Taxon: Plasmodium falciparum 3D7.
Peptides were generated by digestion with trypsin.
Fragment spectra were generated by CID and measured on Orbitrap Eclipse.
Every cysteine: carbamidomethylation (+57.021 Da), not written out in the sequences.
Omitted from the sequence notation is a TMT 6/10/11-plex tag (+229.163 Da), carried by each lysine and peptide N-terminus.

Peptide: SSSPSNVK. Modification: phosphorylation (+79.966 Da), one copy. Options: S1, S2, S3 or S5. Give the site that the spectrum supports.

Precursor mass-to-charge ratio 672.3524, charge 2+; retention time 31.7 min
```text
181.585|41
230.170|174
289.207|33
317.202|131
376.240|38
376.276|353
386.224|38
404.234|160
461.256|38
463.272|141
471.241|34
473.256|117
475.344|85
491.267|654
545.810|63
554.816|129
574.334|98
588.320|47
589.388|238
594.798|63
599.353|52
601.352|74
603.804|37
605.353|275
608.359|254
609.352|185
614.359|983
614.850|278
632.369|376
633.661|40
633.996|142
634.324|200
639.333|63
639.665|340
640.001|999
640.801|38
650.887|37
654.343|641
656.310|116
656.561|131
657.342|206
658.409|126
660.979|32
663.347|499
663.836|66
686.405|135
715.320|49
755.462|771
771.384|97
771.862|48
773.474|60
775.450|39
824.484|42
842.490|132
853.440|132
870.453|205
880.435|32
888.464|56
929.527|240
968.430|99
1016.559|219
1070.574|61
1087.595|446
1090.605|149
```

The modified residue is S5: SSSPS(ph)NVK. Putting the modification on S5 matches b3 at 491.267, b4 at 588.320 and y5 at 853.440; putting it on S3 does not. Take b2 at 404.234, b3 at 491.267 and y5 at 853.440: this evidence fits S5 and not S2. For b2 at 404.234, b3 at 491.267 and y5 at 853.440, S5 gives a match and placement on S1 gives none.

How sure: 99%
Peak annotations:
| m/z | ion |
|---|---|
| 376.276 | y1 +K |
| 475.344 | y2 +V |
| 589.388 | y3 +N |
| 853.440 | y5 +PS(ph) |
| 317.202 | b1 +S |
| 404.234 | b2 +S |
| 491.267 | b3 +S |
| 588.320 | b4 +P |
| 968.430 | b7 +S(ph)NV |
| 658.409 | y4-H3PO4 |
| 755.462 | y5-H3PO4 |
| 842.490 | y6-H3PO4 |
| 929.527 | y7-H3PO4 |
| 386.224 | b2-H2O |
| 473.256 | b3-H2O |
| 657.342 | b5-H3PO4 |
| 771.384 | b6-H3PO4 |
| 870.453 | b7-H3PO4 |
| 289.207 | a1 |
| 376.240 | a2 |
| 463.272 | a3 |
| 663.347 | precursor-H2O 2+ |
| 663.836 | precursor-NH3 2+ |
| 230.170 | cleaved tag |